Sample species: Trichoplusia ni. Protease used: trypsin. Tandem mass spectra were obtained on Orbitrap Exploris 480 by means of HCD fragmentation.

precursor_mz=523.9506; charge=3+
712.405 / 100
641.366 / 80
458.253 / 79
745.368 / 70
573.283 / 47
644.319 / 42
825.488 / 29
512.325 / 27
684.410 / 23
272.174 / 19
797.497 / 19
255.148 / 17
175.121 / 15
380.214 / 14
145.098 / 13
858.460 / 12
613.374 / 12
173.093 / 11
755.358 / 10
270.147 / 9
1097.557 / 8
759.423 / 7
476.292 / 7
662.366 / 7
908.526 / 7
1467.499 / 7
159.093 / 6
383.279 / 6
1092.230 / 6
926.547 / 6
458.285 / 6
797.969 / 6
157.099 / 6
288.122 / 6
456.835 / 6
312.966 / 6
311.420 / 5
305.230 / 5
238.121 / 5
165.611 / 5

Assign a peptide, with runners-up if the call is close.
RLLEEALTADWPR (0.99)

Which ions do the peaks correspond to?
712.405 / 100 b6+
641.366 / 80 b5+
458.253 / 79 y3+
745.368 / 70 y6+
573.283 / 47 y4+
644.319 / 42 y5+
825.488 / 29 b7+
512.325 / 27 b4+
684.410 / 23 a6+
272.174 / 19 y2+
797.497 / 19 a7+
255.148 / 17 y2-NH3+
175.121 / 15 y1+
380.214 / 14 ?
145.098 / 13 internal-TA-CO
858.460 / 12 y7+
613.374 / 12 a5+
173.093 / 11 internal-TA
755.358 / 10 ?
270.147 / 9 ?
1097.557 / 8 ?
759.423 / 7 ?
476.292 / 7 ?
662.366 / 7 ?
908.526 / 7 b8-H2O+
1467.499 / 7 ?
159.093 / 6 Imm-W
383.279 / 6 b3+
1092.230 / 6 ?
926.547 / 6 b8+
458.285 / 6 ?
797.969 / 6 ?
157.099 / 6 ?
288.122 / 6 internal-TAD
456.835 / 6 ?
312.966 / 6 ?
311.420 / 5 ?
305.230 / 5 ?
238.121 / 5 ?
165.611 / 5 ?

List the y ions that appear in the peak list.
y1, y2, y3, y4, y5, y6 and y7.

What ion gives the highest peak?
mz=712.405; ion=b6+; description=the first 6 residues (RLLEEA), charge 1+

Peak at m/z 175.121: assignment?
m/z 175.121 is assigned as y1+, that is, the last residue (R), charge 1+.

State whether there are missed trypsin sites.
1: after R1.